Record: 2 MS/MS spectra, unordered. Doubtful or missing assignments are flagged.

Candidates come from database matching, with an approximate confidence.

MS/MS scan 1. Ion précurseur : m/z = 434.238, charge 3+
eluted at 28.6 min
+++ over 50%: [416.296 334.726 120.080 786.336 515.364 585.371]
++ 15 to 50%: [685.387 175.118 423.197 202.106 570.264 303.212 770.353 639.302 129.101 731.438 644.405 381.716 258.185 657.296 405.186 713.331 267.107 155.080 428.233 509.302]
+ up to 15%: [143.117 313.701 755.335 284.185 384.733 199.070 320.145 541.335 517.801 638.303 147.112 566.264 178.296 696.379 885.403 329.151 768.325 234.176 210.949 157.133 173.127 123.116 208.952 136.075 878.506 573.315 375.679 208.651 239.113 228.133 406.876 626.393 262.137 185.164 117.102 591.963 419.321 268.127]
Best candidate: HEK[Formyl]FSEVLKR
Estimated confidence: strong
Lower-ranked matches: none
Modified residues: formylation on K3
Calculated monoisotopic mass: 1299.6935 Da
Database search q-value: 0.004
Protein's organism: Homo sapiens
Assigned peaks: 120.080 [F immonium] | 175.118 [y1] | 208.651 [y3 2+] | 239.113 [a2] | 258.185 [y4 2+] | 267.107 [b2] | 303.212 [y2] | 313.701 [y5-H2O 2+] | 320.145 [b5-H2O 2+] | 329.151 [b5 2+] | 405.186 [b3-H2O] | 416.296 [y3] | 423.197 [b3] | 428.233 [parent-H2O 3+] | 515.364 [y4] | 517.801 [y8 2+] | 570.264 [b4] | 573.315 [y9-H2O 2+] | 626.393 [y5-H2O] | 644.405 [y5] | 657.296 [b5] | 731.438 [y6] | 768.325 [b6-H2O] | 786.336 [b6] | 878.506 [y7] | 885.403 [b7]

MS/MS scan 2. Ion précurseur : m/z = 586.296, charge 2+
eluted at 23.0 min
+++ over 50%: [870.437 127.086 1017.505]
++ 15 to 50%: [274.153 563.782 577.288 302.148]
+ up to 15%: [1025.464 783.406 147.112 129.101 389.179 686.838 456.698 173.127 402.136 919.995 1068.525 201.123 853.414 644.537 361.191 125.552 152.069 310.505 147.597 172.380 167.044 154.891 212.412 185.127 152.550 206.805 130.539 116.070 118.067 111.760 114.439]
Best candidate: [Carbamidomethyl]-PFSNSHNALK
Estimated confidence: weak
Lower-ranked matches: none
Assigned peaks: 127.086 [a1] | 129.101 [y1-H2O] | 147.112 [y1] | 185.127 [internal AL] | 274.153 [a2] | 302.148 [b2] | 389.179 [b3] | 456.698 [b8 2+] | 577.288 [parent-H2O 2+] | 783.406 [y7] | 853.414 [y8-NH3] | 870.437 [y8] | 1017.505 [y9] | 1025.464 [b9]

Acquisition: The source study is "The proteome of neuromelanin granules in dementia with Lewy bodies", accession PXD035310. Taxonomy: Homo sapiens. Protease used: trypsin. Instrument = Orbitrap Fusion Lumos; fragmentation = HCD.